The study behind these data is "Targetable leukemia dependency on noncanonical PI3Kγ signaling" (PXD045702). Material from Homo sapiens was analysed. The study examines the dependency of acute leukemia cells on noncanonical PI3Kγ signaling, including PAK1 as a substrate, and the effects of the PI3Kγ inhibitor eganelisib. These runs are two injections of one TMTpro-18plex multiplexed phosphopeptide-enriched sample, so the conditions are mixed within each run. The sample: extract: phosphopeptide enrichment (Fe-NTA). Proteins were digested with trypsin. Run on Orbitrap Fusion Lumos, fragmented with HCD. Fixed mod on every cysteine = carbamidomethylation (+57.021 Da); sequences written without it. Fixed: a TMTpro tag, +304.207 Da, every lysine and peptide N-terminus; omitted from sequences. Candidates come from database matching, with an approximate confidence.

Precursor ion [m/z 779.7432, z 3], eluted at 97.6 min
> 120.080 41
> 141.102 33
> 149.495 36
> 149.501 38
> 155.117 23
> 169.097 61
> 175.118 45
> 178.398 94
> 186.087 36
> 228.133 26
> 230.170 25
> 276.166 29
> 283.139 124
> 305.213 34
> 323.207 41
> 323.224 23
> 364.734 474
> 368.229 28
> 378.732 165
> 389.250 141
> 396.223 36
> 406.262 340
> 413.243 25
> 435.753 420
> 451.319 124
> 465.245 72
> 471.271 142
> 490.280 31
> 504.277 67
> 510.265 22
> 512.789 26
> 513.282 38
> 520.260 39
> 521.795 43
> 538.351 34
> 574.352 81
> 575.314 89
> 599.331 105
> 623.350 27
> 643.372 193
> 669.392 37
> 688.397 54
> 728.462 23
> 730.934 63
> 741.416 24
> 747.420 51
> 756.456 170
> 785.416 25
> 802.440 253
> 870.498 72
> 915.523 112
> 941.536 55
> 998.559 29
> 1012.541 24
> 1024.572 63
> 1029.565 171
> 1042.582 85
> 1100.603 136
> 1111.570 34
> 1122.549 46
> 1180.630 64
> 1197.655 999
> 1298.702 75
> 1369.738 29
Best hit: TPAS(+79.97)INATPANINLADLTR, 99%
Calculated mass: 2336.2062 Da; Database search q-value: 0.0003; Taxon: Homo sapiens; Order taken from the database: P2-A3, S4-N6
Fragment annotation: 141.102 PA-CO internal | 169.097 PA internal | 175.118 y1 | 186.087 NA internal | 228.133 IN internal | 276.166 y2 | 283.139 PAN internal | 305.213 intact tag | 389.250 y3 | 396.223 PANI internal | 406.262 b1 | 504.277 y4 | 510.265 PANIN internal | 574.352 b3 | 575.314 y5 | 599.331 y11++ | 623.350 PANINL internal | 643.372 b4-H3PO4 | 688.397 y6 | 756.456 b5-H3PO4 | 785.416 y7-NH3 | 802.440 y7 | 870.498 b6-H3PO4 | 915.523 y8 | 941.536 b7-H3PO4 | 1012.541 y9-NH3 | 1029.565 y9 | 1042.582 b8-H3PO4 | 1100.603 y10 | 1122.549 b8-H2O | 1180.630 y11-NH3 | 1197.655 y11 | 1298.702 y12 | 1369.738 y13